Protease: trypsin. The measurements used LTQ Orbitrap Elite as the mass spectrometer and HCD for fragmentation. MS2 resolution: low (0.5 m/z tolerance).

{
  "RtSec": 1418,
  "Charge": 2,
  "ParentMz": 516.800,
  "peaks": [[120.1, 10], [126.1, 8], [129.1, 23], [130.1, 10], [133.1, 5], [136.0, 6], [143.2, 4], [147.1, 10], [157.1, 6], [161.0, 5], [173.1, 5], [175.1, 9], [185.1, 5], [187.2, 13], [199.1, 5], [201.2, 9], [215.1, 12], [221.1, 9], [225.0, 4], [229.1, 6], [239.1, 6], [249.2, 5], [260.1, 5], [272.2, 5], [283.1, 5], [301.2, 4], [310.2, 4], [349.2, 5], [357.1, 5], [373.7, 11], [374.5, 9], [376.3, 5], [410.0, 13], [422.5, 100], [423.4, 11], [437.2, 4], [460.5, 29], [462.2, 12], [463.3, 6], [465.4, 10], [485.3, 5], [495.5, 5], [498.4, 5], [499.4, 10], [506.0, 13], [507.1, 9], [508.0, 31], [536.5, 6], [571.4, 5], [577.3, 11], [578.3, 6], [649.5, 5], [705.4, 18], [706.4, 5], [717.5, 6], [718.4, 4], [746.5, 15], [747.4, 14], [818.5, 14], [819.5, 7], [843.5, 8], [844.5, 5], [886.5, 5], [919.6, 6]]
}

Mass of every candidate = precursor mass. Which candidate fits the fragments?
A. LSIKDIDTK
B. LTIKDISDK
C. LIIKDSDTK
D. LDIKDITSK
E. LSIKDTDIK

Choice B (LTIKDISDK). Matches among the b and y ions: 6 for A, 13 for B, 5 for C, 7 for D and 7 for E.

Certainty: almost certain
Fragment assignments: 508.0 [p-H2O 2+], 460.5 [y8 2+], 129.1 [y1-H2O], 705.4 [y6], 818.5 [y7], 187.2 [a2], 410.0 [y7 2+], 215.1 [b2], 462.2 [y4], 577.3 [y5], 147.1 [y1], 819.5 [y7 iso1], 919.6 [y8], 571.4 [b5], 706.4 [y6 iso1], 886.5 [b8], 349.2 [y3], 310.2 [b3-H2O]